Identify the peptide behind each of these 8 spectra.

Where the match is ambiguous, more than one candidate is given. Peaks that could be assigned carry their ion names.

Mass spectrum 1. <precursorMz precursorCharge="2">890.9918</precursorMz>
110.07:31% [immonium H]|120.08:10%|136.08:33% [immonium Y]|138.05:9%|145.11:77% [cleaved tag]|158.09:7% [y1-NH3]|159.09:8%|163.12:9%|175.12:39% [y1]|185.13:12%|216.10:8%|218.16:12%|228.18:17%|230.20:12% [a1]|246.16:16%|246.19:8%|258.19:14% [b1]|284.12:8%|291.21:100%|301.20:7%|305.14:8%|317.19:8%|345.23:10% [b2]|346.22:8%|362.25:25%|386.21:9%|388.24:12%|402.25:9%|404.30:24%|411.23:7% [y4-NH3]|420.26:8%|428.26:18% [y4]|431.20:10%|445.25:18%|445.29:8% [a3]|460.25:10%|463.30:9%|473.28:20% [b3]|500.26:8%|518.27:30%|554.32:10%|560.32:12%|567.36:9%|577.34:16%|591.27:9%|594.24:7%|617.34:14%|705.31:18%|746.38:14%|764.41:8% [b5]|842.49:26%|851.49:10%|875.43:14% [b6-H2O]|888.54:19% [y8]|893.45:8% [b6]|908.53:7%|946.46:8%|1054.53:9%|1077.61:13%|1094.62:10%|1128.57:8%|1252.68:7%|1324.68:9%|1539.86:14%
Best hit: (itraq4)-LSQYQEPIHLPGVR - 99%
Calculated monoisotopic mass: 1779.9754 Da | Precursor mass error: -3.5 ppm | Protein match: Propionyl-CoA carboxylase alpha chain, mitochondrial (Pcca, Q91ZA3)

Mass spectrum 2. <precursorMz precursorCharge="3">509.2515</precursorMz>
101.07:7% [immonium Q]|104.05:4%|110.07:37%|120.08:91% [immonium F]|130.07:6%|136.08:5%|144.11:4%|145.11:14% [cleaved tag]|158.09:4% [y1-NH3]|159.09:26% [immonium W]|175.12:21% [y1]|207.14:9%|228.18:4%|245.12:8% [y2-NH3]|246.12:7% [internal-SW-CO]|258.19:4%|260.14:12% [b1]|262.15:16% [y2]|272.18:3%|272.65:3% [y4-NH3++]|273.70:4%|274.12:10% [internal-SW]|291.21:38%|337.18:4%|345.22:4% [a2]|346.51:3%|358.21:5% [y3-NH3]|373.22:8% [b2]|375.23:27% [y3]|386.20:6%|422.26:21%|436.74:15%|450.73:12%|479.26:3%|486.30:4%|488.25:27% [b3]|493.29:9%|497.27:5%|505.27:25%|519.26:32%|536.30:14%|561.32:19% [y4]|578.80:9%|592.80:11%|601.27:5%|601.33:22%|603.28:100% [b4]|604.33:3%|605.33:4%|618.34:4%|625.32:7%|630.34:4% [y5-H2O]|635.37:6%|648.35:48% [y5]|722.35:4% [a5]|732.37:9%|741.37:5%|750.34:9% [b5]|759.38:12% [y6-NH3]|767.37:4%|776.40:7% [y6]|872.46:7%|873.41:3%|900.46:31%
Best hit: (itraq4)-DLDDFQSWLSR - 99%
Calculated monoisotopic mass: 1524.7331 Da | Precursor mass error: -0.3 ppm | Protein match: Spectrin beta chain, non-erythrocytic 1 (Sptbn1, Q62261)

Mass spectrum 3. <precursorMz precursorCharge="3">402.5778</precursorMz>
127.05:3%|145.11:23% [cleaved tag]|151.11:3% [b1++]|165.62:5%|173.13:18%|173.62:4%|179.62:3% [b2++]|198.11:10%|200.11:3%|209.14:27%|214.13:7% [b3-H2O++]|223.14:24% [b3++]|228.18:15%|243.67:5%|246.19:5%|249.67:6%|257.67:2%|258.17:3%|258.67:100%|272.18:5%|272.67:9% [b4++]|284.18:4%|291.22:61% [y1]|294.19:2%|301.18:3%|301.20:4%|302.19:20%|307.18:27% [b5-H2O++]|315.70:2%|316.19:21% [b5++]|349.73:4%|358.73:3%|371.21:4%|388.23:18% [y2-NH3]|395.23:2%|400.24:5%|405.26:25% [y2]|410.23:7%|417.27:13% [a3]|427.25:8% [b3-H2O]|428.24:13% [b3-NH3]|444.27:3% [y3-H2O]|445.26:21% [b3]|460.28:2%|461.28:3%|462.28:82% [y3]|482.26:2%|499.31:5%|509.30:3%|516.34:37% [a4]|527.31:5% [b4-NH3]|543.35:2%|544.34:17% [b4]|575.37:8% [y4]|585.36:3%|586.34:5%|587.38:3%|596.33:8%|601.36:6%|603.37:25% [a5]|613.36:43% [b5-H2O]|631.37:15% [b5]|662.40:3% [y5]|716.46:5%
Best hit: (itraq4)-RGSVSLGNK(itraq4) - 99%
Calculated monoisotopic mass: 1204.7132 Da | Precursor mass error: -1.3 ppm | Protein match: Sorbitol dehydrogenase (Sord, Q64442)

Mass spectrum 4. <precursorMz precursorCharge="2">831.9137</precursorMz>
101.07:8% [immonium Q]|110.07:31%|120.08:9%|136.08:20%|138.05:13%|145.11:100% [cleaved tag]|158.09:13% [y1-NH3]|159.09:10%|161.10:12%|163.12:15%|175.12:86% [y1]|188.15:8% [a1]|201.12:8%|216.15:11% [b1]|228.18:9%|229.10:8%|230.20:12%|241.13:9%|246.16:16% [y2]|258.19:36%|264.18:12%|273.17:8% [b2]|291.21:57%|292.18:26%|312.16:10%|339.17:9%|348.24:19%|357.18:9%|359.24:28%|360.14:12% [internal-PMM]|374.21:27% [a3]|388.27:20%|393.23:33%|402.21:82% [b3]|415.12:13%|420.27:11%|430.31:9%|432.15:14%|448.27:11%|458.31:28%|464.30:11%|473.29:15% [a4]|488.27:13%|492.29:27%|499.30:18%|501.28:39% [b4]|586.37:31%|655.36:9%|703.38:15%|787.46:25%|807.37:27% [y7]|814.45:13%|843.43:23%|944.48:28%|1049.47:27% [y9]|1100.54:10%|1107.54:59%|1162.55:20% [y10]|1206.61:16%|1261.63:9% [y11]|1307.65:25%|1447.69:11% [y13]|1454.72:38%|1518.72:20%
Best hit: (itraq4)-AGEVINQPMMMAAR - 99%
Calculated monoisotopic mass: 1661.8173 Da | Precursor mass error: -2.7 ppm | Protein match: Vinculin (Vcl, Q64727)

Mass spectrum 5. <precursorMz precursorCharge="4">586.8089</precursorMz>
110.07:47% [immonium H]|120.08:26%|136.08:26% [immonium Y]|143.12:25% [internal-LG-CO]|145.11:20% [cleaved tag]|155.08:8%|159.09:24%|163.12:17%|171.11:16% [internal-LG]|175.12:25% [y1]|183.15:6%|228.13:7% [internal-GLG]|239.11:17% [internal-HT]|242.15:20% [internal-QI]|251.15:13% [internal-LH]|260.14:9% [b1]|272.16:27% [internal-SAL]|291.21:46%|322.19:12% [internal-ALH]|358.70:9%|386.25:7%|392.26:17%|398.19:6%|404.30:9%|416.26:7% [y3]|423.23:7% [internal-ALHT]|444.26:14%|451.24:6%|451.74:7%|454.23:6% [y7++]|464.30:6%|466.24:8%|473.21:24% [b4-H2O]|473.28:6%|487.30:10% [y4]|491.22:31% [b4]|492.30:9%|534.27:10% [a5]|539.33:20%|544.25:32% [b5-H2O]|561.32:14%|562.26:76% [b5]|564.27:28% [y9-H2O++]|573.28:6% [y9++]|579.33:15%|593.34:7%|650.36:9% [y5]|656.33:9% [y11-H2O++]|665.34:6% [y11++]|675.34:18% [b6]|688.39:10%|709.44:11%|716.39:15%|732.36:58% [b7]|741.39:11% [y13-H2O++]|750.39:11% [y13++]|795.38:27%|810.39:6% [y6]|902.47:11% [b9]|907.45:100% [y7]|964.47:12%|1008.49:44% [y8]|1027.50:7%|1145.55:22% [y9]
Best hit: (itraq4)-DSGSALGLGIALHTPC(cam)YAQIR - 99%
Calculated monoisotopic mass: 2343.2127 Da | Precursor mass error: -2.6 ppm | Protein match: Glucose-6-phosphatase 3 (G6pc3, Q6NSQ9)

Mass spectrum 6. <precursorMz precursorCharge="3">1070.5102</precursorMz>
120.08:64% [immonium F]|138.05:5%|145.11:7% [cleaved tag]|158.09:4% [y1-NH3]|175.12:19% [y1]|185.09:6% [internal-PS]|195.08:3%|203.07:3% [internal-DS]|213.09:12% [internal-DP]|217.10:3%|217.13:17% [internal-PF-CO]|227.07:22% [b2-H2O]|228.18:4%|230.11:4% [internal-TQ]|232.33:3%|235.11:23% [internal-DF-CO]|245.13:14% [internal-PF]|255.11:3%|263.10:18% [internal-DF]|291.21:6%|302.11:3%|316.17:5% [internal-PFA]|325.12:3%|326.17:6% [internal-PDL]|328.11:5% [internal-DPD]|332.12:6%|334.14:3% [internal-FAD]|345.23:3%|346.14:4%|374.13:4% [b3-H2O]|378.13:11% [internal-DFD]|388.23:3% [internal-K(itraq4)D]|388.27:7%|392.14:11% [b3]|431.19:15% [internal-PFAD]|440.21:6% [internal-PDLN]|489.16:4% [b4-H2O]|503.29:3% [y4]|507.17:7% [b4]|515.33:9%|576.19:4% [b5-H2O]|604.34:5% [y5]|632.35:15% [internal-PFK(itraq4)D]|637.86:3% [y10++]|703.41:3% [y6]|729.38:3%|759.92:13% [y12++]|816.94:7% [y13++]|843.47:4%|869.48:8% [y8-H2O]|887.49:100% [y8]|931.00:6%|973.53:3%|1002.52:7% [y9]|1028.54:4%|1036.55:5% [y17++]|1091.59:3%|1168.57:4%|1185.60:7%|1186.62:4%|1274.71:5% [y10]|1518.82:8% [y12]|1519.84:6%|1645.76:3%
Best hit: (ac)-SDFDSNPFADPDLNNPFK(itraq4)DPSVTQVTR - 90%
Calculated monoisotopic mass: 3208.5071 Da | Precursor mass error: +0.5 ppm | Protein match: Secretory carrier-associated membrane protein 1 (Scamp1, Q8K021)

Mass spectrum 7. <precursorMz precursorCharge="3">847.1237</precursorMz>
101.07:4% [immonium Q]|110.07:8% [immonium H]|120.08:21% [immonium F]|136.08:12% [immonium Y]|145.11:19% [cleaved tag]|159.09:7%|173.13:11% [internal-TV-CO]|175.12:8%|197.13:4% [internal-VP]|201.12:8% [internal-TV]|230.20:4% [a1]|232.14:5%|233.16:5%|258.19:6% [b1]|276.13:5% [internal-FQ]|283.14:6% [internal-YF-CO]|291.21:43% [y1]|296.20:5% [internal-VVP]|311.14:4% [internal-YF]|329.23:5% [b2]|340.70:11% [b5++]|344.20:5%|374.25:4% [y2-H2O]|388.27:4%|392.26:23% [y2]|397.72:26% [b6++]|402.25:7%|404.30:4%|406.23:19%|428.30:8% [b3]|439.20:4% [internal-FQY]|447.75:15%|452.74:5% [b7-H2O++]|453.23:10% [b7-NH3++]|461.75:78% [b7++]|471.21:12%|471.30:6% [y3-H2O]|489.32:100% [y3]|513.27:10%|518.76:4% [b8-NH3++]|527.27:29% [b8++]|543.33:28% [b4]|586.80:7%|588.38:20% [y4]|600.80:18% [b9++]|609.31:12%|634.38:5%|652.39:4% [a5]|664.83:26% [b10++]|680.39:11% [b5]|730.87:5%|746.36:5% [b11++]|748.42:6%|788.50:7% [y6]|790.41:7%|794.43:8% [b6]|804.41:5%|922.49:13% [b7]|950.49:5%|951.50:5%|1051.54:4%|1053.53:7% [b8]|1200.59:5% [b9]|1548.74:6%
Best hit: (itraq4)-IAVDHNQMFQYFITVVPTK(itraq4) - 99%
Calculated monoisotopic mass: 2538.3548 Da | Precursor mass error: -2.2 ppm | Protein match: Endoplasmic reticulum-Golgi intermediate compartment protein 2 (Ergic2, Q9CR89)

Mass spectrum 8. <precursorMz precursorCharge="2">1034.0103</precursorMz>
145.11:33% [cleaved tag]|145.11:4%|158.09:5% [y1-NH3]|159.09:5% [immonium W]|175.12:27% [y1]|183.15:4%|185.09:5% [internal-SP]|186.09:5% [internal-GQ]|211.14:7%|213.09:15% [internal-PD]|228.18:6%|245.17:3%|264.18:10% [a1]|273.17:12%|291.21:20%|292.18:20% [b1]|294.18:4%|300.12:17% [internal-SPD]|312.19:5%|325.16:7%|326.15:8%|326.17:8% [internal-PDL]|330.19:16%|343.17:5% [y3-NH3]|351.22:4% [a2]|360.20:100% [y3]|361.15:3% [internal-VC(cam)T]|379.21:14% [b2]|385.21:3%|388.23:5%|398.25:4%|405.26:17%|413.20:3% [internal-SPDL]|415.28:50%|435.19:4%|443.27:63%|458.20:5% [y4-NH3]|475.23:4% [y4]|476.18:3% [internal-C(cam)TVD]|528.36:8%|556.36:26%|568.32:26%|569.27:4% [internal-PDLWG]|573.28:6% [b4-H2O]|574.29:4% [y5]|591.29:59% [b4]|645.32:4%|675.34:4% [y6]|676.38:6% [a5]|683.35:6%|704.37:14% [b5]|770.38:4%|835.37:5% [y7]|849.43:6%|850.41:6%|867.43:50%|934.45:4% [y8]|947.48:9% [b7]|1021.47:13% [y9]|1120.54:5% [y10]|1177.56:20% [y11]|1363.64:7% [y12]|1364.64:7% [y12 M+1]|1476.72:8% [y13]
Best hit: (itraq4)-FSPDLWGVSVC(cam)TVDGQR - 99%
Calculated monoisotopic mass: 2066.0013 Da | Precursor mass error: +2.3 ppm | Protein match: Glutaminase kidney isoform, mitochondrial (Gls, D3Z7P3)

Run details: Sample origin: Mus musculus. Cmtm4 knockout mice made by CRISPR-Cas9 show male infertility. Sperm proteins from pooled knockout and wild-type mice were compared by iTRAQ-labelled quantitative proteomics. The proteins had been digested by trypsin. Instrument for these spectra: Q Exactive.